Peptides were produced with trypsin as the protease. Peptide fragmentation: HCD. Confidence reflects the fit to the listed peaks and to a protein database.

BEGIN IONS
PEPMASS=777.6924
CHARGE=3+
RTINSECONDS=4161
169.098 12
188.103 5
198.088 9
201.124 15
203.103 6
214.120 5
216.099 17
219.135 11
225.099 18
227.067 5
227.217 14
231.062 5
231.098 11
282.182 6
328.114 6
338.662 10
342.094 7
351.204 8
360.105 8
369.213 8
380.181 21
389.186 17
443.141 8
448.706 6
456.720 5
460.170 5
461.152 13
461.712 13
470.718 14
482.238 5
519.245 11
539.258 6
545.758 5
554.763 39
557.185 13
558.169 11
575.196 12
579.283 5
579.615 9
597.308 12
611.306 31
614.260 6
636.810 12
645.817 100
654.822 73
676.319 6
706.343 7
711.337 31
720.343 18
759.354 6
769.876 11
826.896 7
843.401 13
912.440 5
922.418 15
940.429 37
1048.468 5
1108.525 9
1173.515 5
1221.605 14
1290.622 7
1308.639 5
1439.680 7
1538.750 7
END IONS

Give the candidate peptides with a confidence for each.
HSASVGHTYPAISMVNTEDDLS (0.99)

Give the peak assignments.
int(PA) = 169.098, int(NT-CO) = 188.103, int(NT-H2O) = 198.088, y2-H2O+ = 201.124, int(TE-CO) = 203.103, int(VN) = 214.120, int(NT) = 216.099, y2+ = 219.135, b2+ = 225.099, int(DD) = 231.062, int(TE) = 231.098, int(PAI) = 282.182, b7++ = 338.662, int(EDD-H2O) = 342.094, int(EDD) = 360.105, int(PAIS) = 369.213, b8-H2O++ = 380.181, b8++ = 389.186, int(NTED) = 460.170, int(TEDD) = 461.152, b9-H2O++ = 461.712, b9++ = 470.718, b5+ = 482.238, b10++ = 519.245, b6+ = 539.258, b11-H2O++ = 545.758, b11++ = 554.763, b12++ = 611.306, b13-H2O++ = 645.817, b13++ = 654.822, b7+ = 676.319, b14-H2O++ = 711.337, b14++ = 720.343, b8-H2O+ = 759.354, b15++ = 769.876, b16++ = 826.896, a9+ = 912.440, b9-H2O+ = 922.418, b9+ = 940.429, b11+ = 1108.525, b12+ = 1221.605, b13-H2O+ = 1290.622, b13+ = 1308.639, b14+ = 1439.680, b15+ = 1538.750

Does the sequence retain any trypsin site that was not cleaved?
Missed sites: 0.

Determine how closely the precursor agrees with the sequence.
Against the calculated m/z of 777.6901, the error is +2.9 ppm.

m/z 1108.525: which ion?
The peak at m/z 1108.525 comes from b11+, that is, the first 11 residues (HSASVGHTYPA), charge 1+.